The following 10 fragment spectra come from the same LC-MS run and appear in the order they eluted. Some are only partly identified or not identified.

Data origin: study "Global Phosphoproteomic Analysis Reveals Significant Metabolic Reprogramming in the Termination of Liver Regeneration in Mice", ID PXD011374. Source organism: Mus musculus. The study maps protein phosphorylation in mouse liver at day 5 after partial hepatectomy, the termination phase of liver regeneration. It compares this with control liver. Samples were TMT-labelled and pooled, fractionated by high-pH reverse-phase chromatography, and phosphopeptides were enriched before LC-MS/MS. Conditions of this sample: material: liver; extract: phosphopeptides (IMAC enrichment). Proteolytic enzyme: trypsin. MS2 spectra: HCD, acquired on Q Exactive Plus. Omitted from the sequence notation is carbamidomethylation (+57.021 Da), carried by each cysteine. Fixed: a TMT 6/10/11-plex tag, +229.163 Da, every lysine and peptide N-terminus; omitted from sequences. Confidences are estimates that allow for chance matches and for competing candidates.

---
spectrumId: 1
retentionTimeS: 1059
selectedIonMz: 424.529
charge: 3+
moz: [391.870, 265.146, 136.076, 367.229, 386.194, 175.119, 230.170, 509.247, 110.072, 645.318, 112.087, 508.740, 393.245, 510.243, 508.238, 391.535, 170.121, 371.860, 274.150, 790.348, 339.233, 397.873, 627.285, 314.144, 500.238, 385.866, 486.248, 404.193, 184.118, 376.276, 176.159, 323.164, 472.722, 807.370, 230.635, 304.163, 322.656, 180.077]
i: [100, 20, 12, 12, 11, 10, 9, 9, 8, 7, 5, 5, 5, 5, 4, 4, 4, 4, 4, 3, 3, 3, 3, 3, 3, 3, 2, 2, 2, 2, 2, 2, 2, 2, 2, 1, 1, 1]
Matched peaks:
| m/z | ion |
|---|---|
| 175.119 | y1 +R |
| 304.163 | y2 +E |
| 230.635 | y3++ +R |
| 367.229 | b1 +H |
| 184.118 | b1++ |
| 645.318 | b3 +YD |
| 323.164 | b3++ |
| 265.146 | y4-H3PO4++ |
| 322.656 | y5-H3PO4++ |
| 807.370 | y6-H3PO4 |
| 404.193 | y6-H3PO4++ |
| 339.233 | a1 |
| 391.870 | p-H3PO4+++ |
| 110.072 | imm. H |
| 112.087 | imm. R-NH3 |
| 136.076 | imm. Y |
| 230.170 | cleaved tag |
Suggested sequence: HYDS[Phospho]RER (high)
Mods: phosphorylation on S4; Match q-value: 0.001; Measured neutral mass: 1270.565 Da

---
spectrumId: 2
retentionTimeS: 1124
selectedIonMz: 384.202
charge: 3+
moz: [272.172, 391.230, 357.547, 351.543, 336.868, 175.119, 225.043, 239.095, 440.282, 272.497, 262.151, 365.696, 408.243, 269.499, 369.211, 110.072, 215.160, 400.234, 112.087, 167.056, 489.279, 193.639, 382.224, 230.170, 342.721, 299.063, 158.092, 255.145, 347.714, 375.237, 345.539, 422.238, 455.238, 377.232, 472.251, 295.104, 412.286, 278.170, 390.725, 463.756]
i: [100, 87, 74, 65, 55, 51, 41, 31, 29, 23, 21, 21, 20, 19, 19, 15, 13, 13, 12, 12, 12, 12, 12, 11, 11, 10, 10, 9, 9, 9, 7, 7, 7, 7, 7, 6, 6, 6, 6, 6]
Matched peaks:
| m/z | ion |
|---|---|
| 175.119 | y1 +R |
| 272.172 | y2 +P |
| 193.639 | b1++ +R |
| 158.092 | y1-NH3 |
| 255.145 | y2-NH3 |
| 440.282 | b2-NH3 |
| 347.714 | b5-H2O++ |
| 391.230 | b6-H3PO4++ |
| 351.543 | p-H3PO4+++ |
| 112.087 | imm. R-NH3 |
| 230.170 | cleaved tag |
Suggested sequence: RAPGTS[Phospho]PR (fairly high)
Mods: phosphorylation on S6; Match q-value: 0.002; Measured neutral mass: 1149.584 Da

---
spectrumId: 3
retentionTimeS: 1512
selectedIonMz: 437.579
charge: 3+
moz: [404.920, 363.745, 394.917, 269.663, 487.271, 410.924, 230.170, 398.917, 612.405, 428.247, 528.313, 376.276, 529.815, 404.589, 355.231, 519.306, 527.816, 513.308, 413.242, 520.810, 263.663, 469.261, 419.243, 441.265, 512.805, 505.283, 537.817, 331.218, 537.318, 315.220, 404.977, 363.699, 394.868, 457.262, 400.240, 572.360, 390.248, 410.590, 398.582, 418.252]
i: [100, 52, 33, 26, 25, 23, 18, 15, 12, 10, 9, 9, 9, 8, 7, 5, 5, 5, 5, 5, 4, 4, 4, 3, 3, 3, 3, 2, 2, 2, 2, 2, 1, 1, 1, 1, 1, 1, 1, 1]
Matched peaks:
| m/z | ion |
|---|---|
| 376.276 | y1 +K |
| 315.220 | y3++ +PR |
| 363.745 | y4++ +P |
| 331.218 | b1 +T |
| 418.252 | b2 +S |
| 612.405 | y3-NH3 |
| 355.231 | y4-NH3++ |
| 400.240 | b2-H2O |
| 487.271 | b3-H3PO4 |
| 419.243 | b6-H3PO4++ |
| 404.920 | p-H3PO4+++ |
| 230.170 | cleaved tag |
Suggested sequence: TSS[Phospho]PPRK (fairly high) or TS[Phospho]SPPRK (very low)
The peaks do not settle the modification site.
Mods: phosphorylation on S3; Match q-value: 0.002; Measured neutral mass: 1309.715 Da

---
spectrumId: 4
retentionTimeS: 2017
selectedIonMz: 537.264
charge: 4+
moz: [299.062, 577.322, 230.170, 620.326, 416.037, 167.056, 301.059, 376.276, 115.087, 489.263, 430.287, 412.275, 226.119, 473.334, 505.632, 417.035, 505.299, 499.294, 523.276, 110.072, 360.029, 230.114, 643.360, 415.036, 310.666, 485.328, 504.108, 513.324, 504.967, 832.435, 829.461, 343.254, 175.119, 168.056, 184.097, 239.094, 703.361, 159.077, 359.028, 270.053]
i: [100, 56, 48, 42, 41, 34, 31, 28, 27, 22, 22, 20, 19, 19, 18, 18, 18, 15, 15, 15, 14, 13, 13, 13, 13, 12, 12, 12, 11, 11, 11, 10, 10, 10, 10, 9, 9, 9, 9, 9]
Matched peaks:
| m/z | ion |
|---|---|
| 175.119 | y1 +R |
| 523.276 | y4 +PHN |
| 620.326 | y5 +P |
| 310.666 | y5++ |
| 343.254 | b1 +L |
| 430.287 | b2 +S |
| 577.322 | b3 +M[Oxidation] |
| 703.361 | y6-H3PO4 |
| 412.275 | b2-H2O |
| 513.324 | b3-CH4SO |
| 230.114 | int SAA |
| 110.072 | imm. H |
| 230.170 | cleaved tag |
Suggested sequence: LSM[Oxidation]PQSAAVNTT[Phospho]PPHNR (medium) or LSM[Oxidation]PQS[Phospho]AAVNTTPPHNR (very low)
The peaks do not settle the modification site.
Measured neutral mass: 2145.027 Da

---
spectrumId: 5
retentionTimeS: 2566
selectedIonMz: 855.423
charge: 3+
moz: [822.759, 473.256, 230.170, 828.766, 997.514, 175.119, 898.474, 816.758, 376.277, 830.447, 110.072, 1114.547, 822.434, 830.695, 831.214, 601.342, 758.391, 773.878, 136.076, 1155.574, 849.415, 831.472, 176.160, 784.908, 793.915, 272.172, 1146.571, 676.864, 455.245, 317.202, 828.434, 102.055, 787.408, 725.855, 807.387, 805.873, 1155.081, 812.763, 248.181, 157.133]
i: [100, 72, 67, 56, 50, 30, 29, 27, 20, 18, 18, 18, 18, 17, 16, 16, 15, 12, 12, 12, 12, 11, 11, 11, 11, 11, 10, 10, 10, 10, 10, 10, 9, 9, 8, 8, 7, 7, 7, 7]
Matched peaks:
| m/z | ion |
|---|---|
| 175.119 | y1 +R |
| 601.342 | y6 |
| 898.474 | y9 +PAE |
| 1114.547 | y11 +SE |
| 793.915 | y13++ +KD |
| 997.514 | y16++ +PYF |
| 317.202 | b1 +S |
| 725.855 | b8++ |
| 473.256 | b3-H3PO4 |
| 676.864 | b8-H3PO4++ |
| 784.908 | b10-H3PO4++ |
| 1146.571 | b18-H3PO4++ |
| 822.759 | p-H3PO4+++ |
| 849.415 | p-H2O+++ |
| 102.055 | imm. E |
| 136.076 | imm. Y |
| 230.170 | cleaved tag |
Suggested sequence: SSS[Phospho]PYFKDSEPAEAGGIQR (medium) or SS[Phospho]SPYFKDSEPAEAGGIQR (very low)
The peaks do not settle the modification site.
Measured neutral mass: 2563.247 Da

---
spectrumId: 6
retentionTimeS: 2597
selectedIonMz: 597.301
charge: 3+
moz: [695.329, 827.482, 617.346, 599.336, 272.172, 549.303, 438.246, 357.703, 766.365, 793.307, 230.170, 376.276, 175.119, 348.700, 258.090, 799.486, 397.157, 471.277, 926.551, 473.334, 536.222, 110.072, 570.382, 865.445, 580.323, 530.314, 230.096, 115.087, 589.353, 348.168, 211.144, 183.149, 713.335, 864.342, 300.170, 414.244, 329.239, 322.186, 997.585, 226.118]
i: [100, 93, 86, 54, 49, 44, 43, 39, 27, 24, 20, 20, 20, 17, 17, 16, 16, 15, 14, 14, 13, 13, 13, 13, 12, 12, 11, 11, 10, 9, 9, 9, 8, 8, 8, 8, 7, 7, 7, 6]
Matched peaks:
| m/z | ion |
|---|---|
| 175.119 | y1 +R |
| 272.172 | y2 +P |
| 536.222 | y4 +PS[Phospho] |
| 793.307 | y6 +PC |
| 397.157 | y6++ |
| 864.342 | y7 +A |
| 329.239 | b1 +V |
| 530.314 | b4 +SGG |
| 617.346 | b5 +S |
| 827.482 | b7 +PL |
| 926.551 | b8 +V |
| 997.585 | b9 +A |
| 438.246 | y4-H3PO4 |
| 695.329 | y6-H3PO4 |
| 348.168 | y6-H3PO4++ |
| 766.365 | y7-H3PO4 |
| 599.336 | b5-H2O |
| 589.353 | a5 |
| 799.486 | a7 |
| 183.149 | int PL-CO |
| 211.144 | int PL |
| 230.096 | int PC-CO |
| 258.090 | int PC |
| 230.170 | cleaved tag |
Suggested sequence: VSGGSPLVAPCPS[Phospho]PR (high)
Mods: phosphorylation on S13; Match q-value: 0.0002; Measured neutral mass: 1788.881 Da

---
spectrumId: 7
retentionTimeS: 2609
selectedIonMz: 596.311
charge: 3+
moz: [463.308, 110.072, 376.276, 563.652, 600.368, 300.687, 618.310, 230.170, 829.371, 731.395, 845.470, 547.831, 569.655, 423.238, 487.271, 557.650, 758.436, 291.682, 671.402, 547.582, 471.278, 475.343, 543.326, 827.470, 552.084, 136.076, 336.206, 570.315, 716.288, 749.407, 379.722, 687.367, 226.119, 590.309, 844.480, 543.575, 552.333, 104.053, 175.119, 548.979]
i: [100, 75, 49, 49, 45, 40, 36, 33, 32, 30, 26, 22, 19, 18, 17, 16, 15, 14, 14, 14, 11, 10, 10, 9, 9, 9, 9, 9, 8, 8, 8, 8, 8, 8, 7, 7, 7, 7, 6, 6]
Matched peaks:
| m/z | ion |
|---|---|
| 376.276 | y1 +K |
| 463.308 | y2 +S |
| 600.368 | y3 +H |
| 300.687 | y3++ |
| 671.402 | y4 +A |
| 336.206 | y4++ |
| 758.436 | y5 +S |
| 379.722 | y5++ |
| 845.470 | y6 +S |
| 423.238 | y6++ |
| 716.288 | b4 |
| 829.371 | b5 +L |
| 291.682 | y3-H2O++ |
| 487.271 | b3-H3PO4 |
| 618.310 | b4-H3PO4 |
| 731.395 | b5-H3PO4 |
| 844.480 | b6-H3PO4 |
| 563.652 | p-H3PO4+++ |
| 590.309 | p-H2O+++ |
| 104.053 | imm. M |
| 110.072 | imm. H |
| 230.170 | cleaved tag |
Suggested sequence: STS[Phospho]MLISSAHSK (low) or S[Phospho]TSMLISSAHSK (very low) or ST[Phospho]SMLISSAHSK (very low)
The peaks do not settle the modification site.
Measured neutral mass: 1785.911 Da

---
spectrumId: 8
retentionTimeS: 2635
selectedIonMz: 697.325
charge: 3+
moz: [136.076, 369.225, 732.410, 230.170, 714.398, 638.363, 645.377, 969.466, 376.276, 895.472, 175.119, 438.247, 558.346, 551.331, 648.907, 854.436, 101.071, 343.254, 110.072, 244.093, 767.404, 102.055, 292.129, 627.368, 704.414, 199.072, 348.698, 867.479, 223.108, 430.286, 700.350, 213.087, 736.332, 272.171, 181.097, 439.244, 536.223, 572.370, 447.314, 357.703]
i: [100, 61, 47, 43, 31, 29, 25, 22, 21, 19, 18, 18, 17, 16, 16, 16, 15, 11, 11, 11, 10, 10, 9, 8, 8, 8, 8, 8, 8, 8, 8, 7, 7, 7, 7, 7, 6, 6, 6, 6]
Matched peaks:
| m/z | ion |
|---|---|
| 175.119 | y1 +R |
| 272.171 | y2 +P |
| 369.225 | y3 +P |
| 536.223 | y4 +S[Phospho] |
| 736.332 | y6 +SL |
| 343.254 | b1 +L |
| 430.286 | b2 +S |
| 558.346 | b3 +Q |
| 645.377 | b4 +S |
| 732.410 | b5 +S |
| 895.472 | b6 +Y |
| 438.247 | y4-H3PO4 |
| 551.331 | y5-H3PO4 |
| 638.363 | y6-H3PO4 |
| 767.404 | y7-H3PO4 |
| 854.436 | y8-H3PO4 |
| 969.466 | y9-H3PO4 |
| 627.368 | b4-H2O |
| 714.398 | b5-H2O |
| 704.414 | a5 |
| 867.479 | a6 |
| 244.093 | int QD |
| 292.129 | int YQ |
| 101.071 | imm. Q |
| 102.055 | imm. E |
| 136.076 | imm. Y |
| 230.170 | cleaved tag |
Suggested sequence: LSQSSYQDSESLS[Phospho]PPR (high)
Mods: phosphorylation on S13; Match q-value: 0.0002; Measured neutral mass: 2088.953 Da

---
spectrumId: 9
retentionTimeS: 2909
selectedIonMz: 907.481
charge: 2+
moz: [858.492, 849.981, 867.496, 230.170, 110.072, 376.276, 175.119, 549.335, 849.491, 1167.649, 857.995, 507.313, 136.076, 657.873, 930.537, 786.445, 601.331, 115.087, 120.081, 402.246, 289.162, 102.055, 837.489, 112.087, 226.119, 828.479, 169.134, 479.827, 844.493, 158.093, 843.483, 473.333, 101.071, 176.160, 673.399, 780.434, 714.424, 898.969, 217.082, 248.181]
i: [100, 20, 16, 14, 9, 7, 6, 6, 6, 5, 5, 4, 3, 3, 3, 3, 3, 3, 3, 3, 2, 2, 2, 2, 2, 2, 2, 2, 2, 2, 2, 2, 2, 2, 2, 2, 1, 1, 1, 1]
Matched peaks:
| m/z | ion |
|---|---|
| 175.119 | y1 +R |
| 289.162 | y3 +GG |
| 402.246 | y4 +I |
| 673.399 | y7 +SAL |
| 930.537 | y10 +ASV |
| 549.335 | b2 +YR |
| 158.093 | y1-NH3 |
| 1167.649 | y13-H3PO4 |
| 786.445 | b5-H3PO4 |
| 601.331 | b10-H3PO4++ |
| 657.873 | b11-H3PO4++ |
| 858.492 | p-H3PO4++ |
| 898.969 | p-NH3++ |
| 112.087 | imm. R-NH3 |
| 136.076 | imm. Y |
| 230.170 | cleaved tag |
Suggested sequence: YRPAS[Phospho]ASVSALIGGR (high)
Mods: phosphorylation on S5; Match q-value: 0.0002; Measured neutral mass: 1812.947 Da

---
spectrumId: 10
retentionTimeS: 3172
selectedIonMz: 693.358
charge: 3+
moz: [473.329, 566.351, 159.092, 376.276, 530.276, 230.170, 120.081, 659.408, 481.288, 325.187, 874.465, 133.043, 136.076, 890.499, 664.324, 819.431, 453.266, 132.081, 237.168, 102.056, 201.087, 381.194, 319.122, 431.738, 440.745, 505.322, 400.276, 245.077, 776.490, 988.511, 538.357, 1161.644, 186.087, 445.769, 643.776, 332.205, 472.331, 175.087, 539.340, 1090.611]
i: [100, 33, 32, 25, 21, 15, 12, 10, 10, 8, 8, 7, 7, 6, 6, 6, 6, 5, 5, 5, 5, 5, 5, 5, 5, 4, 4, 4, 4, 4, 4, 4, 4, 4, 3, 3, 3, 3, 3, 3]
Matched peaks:
| m/z | ion |
|---|---|
| 376.276 | y1 +K |
| 473.329 | y2 +P |
| 237.168 | y2++ |
| 659.408 | y3 +W |
| 819.431 | y4 +C |
| 664.324 | b4 |
| 874.465 | b6 +PL |
| 988.511 | b7 +N |
| 453.266 | b3-H3PO4 |
| 566.351 | b4-H3PO4 |
| 776.490 | b6-H3PO4 |
| 1090.611 | b9-H3PO4 |
| 1161.644 | b10-H3PO4 |
| 186.087 | int NA |
| 201.087 | int AE |
| 325.187 | int PLN |
| 102.056 | imm. E |
| 133.043 | imm. C(cam) |
| 159.092 | imm. W |
| 230.170 | cleaved tag |
Suggested sequence: PGS[Phospho]LPLNAEACWPK (high)
Mods: phosphorylation on S3; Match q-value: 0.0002; Measured neutral mass: 2077.052 Da